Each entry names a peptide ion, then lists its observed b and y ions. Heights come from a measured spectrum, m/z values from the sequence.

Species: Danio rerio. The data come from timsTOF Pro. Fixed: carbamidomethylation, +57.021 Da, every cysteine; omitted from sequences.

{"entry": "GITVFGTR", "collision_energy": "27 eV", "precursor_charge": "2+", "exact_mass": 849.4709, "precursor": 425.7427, "mz": [272.160, 276.167, 333.188, 480.257, 518.297, 575.319, 579.325, 680.373, 793.457], "h": [59, 53, 87, 871, 12, 13, 338, 999, 12], "ion": ["b(3)", "y(2)", "y(3)", "y(4)", "b(5)", "b(6)", "y(5)", "y(6)", "y(7)"]}

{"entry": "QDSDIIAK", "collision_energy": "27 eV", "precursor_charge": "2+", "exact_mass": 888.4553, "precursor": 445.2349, "mz": [218.150, 244.093, 331.234, 444.318, 446.152, 559.236, 559.345, 646.377, 743.357, 761.404], "h": [999, 293, 613, 906, 826, 346, 546, 346, 120, 706], "ion": ["y(2)", "b(2)", "y(3)", "y(4)", "b(4)", "b(5)", "y(5)", "y(6)", "b(7)", "y(7)"]}

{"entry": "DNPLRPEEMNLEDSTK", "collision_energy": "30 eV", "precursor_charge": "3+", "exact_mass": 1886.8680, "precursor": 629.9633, "mz": [230.077, 248.160, 298.661, 335.193, 403.698, 450.219, 469.218, 476.230, 541.750, 579.262, 596.315, 646.787, 692.346, 693.368, 724.838, 781.380, 806.389, 820.865, 822.410, 829.906, 937.430, 951.453, 1082.494], "h": [666, 382, 654, 222, 814, 370, 703, 259, 839, 469, 136, 395, 123, 999, 370, 370, 111, 444, 679, 579, 358, 296, 111], "ion": ["b(2)", "y(2)", "b(5)++", "y(3)", "y(7)++", "y(4)", "y(8)++", "b(8)++", "b(9)++", "y(5)", "b(5)", "y(11)++", "y(6)", "b(6)", "y(12)++", "y(13)++", "y(7)", "b(14)++", "b(7)", "y(14)++", "y(8)", "b(8)", "b(9)"]}

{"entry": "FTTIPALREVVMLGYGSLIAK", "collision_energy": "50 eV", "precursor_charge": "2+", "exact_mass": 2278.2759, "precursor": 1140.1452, "mz": [444.318, 463.255, 531.350, 588.372, 751.435, 808.456, 921.540, 1128.641], "h": [802, 999, 158, 513, 145, 473, 184, 394], "ion": ["y(4)", "b(4)", "y(5)", "y(6)", "y(7)", "y(8)", "y(9)", "b(10)"]}

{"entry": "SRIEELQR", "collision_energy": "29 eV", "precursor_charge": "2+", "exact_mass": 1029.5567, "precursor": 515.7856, "mz": [357.224, 416.262, 486.267, 545.304, 615.310, 674.347, 728.394, 787.431, 856.452], "h": [81, 193, 346, 169, 999, 781, 218, 403, 298], "ion": ["b(3)", "y(3)", "b(4)", "y(4)", "b(5)", "y(5)", "b(6)", "y(6)", "b(7)"]}

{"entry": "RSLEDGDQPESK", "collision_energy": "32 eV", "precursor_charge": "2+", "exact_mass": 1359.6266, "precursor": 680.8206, "mz": [234.145, 357.224, 460.240, 486.267, 588.299, 601.294, 760.347, 773.342, 875.374, 901.401, 1004.417, 1127.496, 1204.533, 1214.528], "h": [242, 242, 999, 266, 307, 573, 236, 999, 59, 426, 112, 171, 195, 71], "ion": ["y(2)", "b(3)", "y(4)", "b(4)", "y(5)", "b(5)", "y(7)", "b(7)", "y(8)", "b(8)", "y(9)", "b(10)", "y(11)", "b(11)"]}

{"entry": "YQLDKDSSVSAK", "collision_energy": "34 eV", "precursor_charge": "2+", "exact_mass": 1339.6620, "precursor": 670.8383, "mz": [218.150, 292.129, 305.182, 404.250, 405.213, 491.282, 520.240, 578.314, 648.335, 693.341, 763.362, 821.436, 850.394, 936.463, 937.426, 1036.495, 1049.547, 1123.527, 1177.606, 1194.564], "h": [103, 999, 337, 156, 262, 184, 132, 373, 65, 641, 43, 311, 56, 641, 46, 98, 664, 46, 79, 49], "ion": ["y(2)", "b(2)", "y(3)", "y(4)", "b(3)", "y(5)", "b(4)", "y(6)", "b(5)", "y(7)", "b(6)", "y(8)", "b(7)", "y(9)", "b(8)", "b(9)", "y(10)", "b(10)", "y(11)", "b(11)"]}

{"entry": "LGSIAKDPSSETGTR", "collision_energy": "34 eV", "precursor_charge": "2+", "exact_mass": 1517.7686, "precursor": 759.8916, "mz": [258.145, 371.229, 434.236, 442.266, 563.278, 570.361, 685.388, 737.342, 782.441, 834.395, 949.422, 1077.517, 1148.554], "h": [204, 394, 109, 233, 255, 190, 467, 343, 66, 999, 408, 423, 66], "ion": ["b(3)", "b(4)", "y(4)", "b(5)", "y(5)", "b(6)", "b(7)", "y(7)", "b(8)", "y(8)", "y(9)", "y(10)", "y(11)"]}

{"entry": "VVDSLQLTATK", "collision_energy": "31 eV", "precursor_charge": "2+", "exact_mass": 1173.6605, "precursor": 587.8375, "mz": [248.160, 314.171, 319.198, 401.203, 420.245, 514.287, 533.329, 642.346, 661.388, 774.472, 861.504, 976.531, 1075.599], "h": [300, 207, 453, 273, 235, 268, 240, 109, 399, 131, 295, 999, 333], "ion": ["y(2)", "b(3)", "y(3)", "b(4)", "y(4)", "b(5)", "y(5)", "b(6)", "y(6)", "y(7)", "y(8)", "y(9)", "y(10)"]}